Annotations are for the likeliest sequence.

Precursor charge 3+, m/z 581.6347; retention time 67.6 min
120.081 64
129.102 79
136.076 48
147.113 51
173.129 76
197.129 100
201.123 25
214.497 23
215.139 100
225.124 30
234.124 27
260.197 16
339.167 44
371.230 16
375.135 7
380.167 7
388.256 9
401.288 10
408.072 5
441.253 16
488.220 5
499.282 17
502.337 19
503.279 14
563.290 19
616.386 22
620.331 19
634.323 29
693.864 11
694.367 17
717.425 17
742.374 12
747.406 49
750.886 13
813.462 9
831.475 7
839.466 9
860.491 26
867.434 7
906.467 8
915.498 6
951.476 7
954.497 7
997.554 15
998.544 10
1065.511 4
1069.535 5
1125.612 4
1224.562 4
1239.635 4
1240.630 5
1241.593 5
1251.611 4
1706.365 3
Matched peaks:
y1 +K 147.113
y2 +I 260.197
y3 +Q 388.256
y4 +D 503.279
y5 +M 634.323
y6 +I 747.406
y7 +I 860.491
y8 +H 997.554
y8++ 499.282
y10 +GA 1125.612
y11++ +N 620.331
y12++ +F 693.864
y13++ +N 750.886
y1-H2O 129.102
y3-NH3 371.230
y13-NH3++ 742.374
b2-H2O 225.124
b3-H2O 339.167
a2 215.139
internal MDQ 375.135
internal NGAH 380.167
internal IMDQ 488.220
imm. F 120.081
y12++ iso1 694.367
Peptide: ELNFNGAHIIMDQIK - 99%
Mods: none | Elemental formula: C77H123N21O23S | Share of listed intensity explained: 56% | Bond coverage: 12 of 14 | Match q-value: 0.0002 | Precursor neutral mass: 1741.882 Da

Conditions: Taxon: Plasmodium falciparum 3D7. The sample: strain: 3D7. The peptides come from proteins digested with trypsin. Precursors were fragmented using HCD; instrument: Q Exactive HF-X.